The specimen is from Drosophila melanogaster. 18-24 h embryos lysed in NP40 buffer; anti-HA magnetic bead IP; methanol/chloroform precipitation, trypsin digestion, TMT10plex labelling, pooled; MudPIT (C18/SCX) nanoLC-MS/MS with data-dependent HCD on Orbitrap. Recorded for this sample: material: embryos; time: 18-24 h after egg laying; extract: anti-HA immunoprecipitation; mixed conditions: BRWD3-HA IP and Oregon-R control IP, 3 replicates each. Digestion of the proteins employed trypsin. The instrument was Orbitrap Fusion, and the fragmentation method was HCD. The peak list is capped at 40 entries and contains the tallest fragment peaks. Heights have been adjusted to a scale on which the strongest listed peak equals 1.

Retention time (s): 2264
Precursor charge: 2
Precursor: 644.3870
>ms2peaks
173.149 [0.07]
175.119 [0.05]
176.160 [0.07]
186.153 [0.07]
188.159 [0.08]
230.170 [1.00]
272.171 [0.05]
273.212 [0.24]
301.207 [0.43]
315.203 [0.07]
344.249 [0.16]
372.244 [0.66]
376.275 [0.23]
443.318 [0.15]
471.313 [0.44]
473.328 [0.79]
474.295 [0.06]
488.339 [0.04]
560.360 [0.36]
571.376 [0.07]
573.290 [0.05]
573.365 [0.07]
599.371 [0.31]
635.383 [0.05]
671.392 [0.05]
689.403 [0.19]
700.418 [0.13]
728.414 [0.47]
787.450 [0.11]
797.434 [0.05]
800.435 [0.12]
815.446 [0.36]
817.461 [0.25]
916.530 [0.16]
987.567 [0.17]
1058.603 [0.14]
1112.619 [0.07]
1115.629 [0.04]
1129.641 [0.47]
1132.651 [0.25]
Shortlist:
* (tmt)-AAVQESPK(tmt): 99%
PTMs: a TMT 6/10/11-plex tag on the N-terminus and a TMT 6/10/11-plex tag on K8 | Chemical formula: C51[13C]8H100N12[15N]2O17 | Calculated monoisotopic mass: 1286.7600 Da | Error: -0.4 ppm | Matched intensity: 81% | Order taken from the database: none
Peak identities:
mz,ion
230.170,cleaved tag
273.212,a1
301.207,b1
344.249,a2
372.244,b2
376.275,y1
443.318,a3
471.313,b3
473.328,y2
560.360,y3
571.376,a4
599.371,b4
635.383,precursor-H2O++
671.392,y4-H2O
689.403,y4
700.418,a5
728.414,b5
787.450,a6
797.434,b6-H2O
800.435,y5-NH3
815.446,b6
817.461,y5
916.530,y6
987.567,y7